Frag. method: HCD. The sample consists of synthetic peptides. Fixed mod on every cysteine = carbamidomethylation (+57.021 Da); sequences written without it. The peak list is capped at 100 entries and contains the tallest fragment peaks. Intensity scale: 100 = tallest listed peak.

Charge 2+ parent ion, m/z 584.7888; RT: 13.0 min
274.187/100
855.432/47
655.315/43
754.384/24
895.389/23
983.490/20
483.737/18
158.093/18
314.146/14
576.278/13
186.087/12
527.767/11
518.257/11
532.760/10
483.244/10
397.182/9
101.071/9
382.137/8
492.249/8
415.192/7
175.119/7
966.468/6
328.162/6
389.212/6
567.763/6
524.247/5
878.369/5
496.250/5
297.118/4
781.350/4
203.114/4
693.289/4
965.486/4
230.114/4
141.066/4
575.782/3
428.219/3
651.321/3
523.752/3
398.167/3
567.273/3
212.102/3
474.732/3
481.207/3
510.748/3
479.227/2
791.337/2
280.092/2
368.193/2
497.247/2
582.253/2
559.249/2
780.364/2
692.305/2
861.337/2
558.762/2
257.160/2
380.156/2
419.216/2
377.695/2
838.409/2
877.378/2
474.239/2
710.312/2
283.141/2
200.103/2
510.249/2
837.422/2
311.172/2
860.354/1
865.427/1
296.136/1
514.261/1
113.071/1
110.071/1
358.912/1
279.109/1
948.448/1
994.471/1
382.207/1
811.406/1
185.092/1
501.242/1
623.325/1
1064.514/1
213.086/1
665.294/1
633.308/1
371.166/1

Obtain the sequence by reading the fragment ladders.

With a charge of 2+, the precursor at m/z 584.7888 amounts to 1167.563 Da as a neutral molecule.

y ions read from the C-terminal end; the starting point is water plus a proton (19.018):
y1 175.119: +156.101 = R
y2 274.187: +99.068 = V
y3 389.212: +115.025 = D
y4 518.257: +129.045 = E
y5 655.315: +137.058 = H
y6 754.384: +99.069 = V
y7 855.432: +101.048 = T
y8 983.490: +128.058 = Q
From the final y ion to the whole peptide (MH+): 185.08 = a gap that may be A + N, or G + Q (this step gives no order)

The b ions, taken from the N-terminus, build up from a proton (1.007):
b2 186.087: +185.080 = a gap that may be A + N, or G + Q (this step gives no order)
b3 314.146: +128.059 = Q
b4 415.192: +101.046 = T
b5 514.261: +99.069 = V
b6 651.321: +137.060 = H
b7 780.364: +129.043 = E
b8 895.389: +115.025 = D
How far from the last b ion to MH+ minus water? 255.17 = a gap that may be R + V (this step gives no order)

So far the sequence reads [185.080]QTVHEDVR, with masses in place of the unread parts.

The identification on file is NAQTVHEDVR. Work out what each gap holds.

NA accounts for the 185.080 gap (calc. 185.080).
Its calculated mass is 1167.563 Da, and the precursor gives 1167.563.

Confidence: 99%
Fragment ions: 101.071 -> immonium Q | 110.071 -> immonium H | 158.093 -> a2 | 175.119 -> y1 | 186.087 -> b2 | 200.103 -> internal AQ | 212.102 -> internal QT-H2O | 230.114 -> internal QT | 257.160 -> y2-NH3 | 274.187 -> y2 | 296.136 -> b3-H2O | 297.118 -> b3-NH3 | 314.146 -> b3 | 328.162 -> y5^2 | 377.695 -> y6^2 | 382.137 -> internal HED | 389.212 -> y3 | 397.182 -> b4-H2O | 398.167 -> b4-NH3 | 415.192 -> b4 | 419.216 -> y7-H2O^2 | 428.219 -> y7^2 | 481.207 -> internal VHED | 483.244 -> y8-H2O^2 | 483.737 -> y8-NH3^2 | 492.249 -> y8^2 | 496.250 -> b5-H2O | 514.261 -> b5 | 518.257 -> y4 | 527.767 -> y9^2 | 575.782 -> precursor-H2O^2 | 576.278 -> precursor-NH3^2 | 623.325 -> a6 | 633.308 -> b6-H2O | 651.321 -> b6 | 655.315 -> y5 | 754.384 -> y6 | 780.364 -> b7 | 837.422 -> y7-H2O | 838.409 -> y7-NH3 | 855.432 -> y7 | 877.378 -> b8-H2O | 878.369 -> b8-NH3 | 895.389 -> b8 | 965.486 -> y8-H2O | 966.468 -> y8-NH3 | 983.490 -> y8